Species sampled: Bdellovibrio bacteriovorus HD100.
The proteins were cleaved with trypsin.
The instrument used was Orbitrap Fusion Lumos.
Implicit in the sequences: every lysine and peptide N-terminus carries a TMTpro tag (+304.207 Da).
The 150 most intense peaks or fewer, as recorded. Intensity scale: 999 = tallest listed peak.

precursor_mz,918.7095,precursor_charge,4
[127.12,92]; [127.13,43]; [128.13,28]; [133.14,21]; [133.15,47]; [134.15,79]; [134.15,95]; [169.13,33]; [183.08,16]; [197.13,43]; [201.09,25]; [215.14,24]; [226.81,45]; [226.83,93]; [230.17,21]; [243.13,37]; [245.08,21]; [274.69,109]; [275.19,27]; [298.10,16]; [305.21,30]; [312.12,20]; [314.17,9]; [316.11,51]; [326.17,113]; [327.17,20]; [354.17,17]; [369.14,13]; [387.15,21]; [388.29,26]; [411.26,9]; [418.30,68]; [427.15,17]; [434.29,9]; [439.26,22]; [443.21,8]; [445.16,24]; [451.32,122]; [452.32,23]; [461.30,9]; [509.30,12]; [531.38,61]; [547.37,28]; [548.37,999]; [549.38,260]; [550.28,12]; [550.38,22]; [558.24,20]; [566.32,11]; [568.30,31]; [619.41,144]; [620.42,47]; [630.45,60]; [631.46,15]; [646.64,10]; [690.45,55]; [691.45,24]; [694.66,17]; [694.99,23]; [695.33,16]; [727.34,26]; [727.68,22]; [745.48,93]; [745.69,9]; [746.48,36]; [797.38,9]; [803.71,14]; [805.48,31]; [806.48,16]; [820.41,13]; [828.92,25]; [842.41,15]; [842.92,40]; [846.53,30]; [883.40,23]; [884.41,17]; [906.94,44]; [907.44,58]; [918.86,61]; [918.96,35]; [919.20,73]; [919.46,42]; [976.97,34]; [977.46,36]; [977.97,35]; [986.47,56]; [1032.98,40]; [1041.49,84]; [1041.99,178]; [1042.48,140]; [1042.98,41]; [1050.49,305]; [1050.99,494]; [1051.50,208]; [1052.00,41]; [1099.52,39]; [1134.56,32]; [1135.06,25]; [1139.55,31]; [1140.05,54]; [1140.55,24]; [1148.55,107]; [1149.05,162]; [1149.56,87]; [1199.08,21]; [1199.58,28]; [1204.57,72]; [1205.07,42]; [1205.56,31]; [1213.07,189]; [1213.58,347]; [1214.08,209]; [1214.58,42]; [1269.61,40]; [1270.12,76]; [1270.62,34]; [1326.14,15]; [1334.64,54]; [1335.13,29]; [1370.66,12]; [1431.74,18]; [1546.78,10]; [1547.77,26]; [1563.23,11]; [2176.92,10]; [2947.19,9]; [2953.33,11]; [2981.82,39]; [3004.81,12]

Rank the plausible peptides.
LLVDTNGNNGEDHEGTEPVEIEAEDAAPK
Posterior probability: 99%

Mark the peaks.
reporter ion 127.12 | reporter ion 127.13 | reporter ion 128.13 | reporter ion 133.14 | reporter ion 133.15 | reporter ion 134.15 | reporter ion 134.15 | int. PV-CO 169.13 | int. EA-H2O 183.08 | int. PV 197.13 | int. EA 201.09 | int. EI-CO 215.14 | int. EI 243.13 | int. ED 245.08 | y2++ 274.69 | y2++ 13C 275.19 | int. AED-H2O 298.10 | cleaved tag 305.21 | int. IEA 314.17 | int. AED 316.11 | int. EPV 326.17 | int. EPV 13C 327.17 | int. AEDA 387.15 | b1 418.30 | y1-NH3 434.29 | int. PVEI 439.26 | int. EIEA 443.21 | int. EAED 445.16 | y1 451.32 | y1 13C 452.32 | b2 531.38 | y2 548.37 | y2 13C 549.38 | y2 13C2 550.38 | int. PVEIE 568.30 | y3 619.41 | y3 13C 620.42 | b3 630.45 | b3 13C 631.46 | y4 690.45 | y4 13C 691.45 | b4 745.48 | b4 13C 746.48 | y5 805.48 | y5 13C 806.48 | b13++ 842.41 | b5 846.53 | b14++ 906.94 | b14++ 13C 907.44 | b16-H2O++ 976.97 | b16-H2O++ 13C 977.46 | b17-H2O++ 1041.49 | b17-NH3++ 1041.99 | b17-NH3++ 13C 1042.48 | b17-NH3++ 13C2 1042.98 | b17++ 1050.49 | b17++ 13C 1050.99 | b17++ 13C2 1051.50 | b17++ 13C3 1052.00 | b19-H2O++ 1139.55 | b19-NH3++ 1140.05 | b19-NH3++ 13C 1140.55 | b19++ 1148.55 | b19++ 13C 1149.05 | b19++ 13C2 1149.56 | b20-NH3++ 1204.57 | b20-NH3++ 13C 1205.07 | b20-NH3++ 13C2 1205.56 | b20++ 1213.07 | b20++ 13C 1213.58 | b20++ 13C2 1214.08 | b20++ 13C3 1214.58 | b21++ 1269.61 | b21++ 13C 1270.12 | b21++ 13C2 1270.62 | b11 1431.74 | b12 1546.78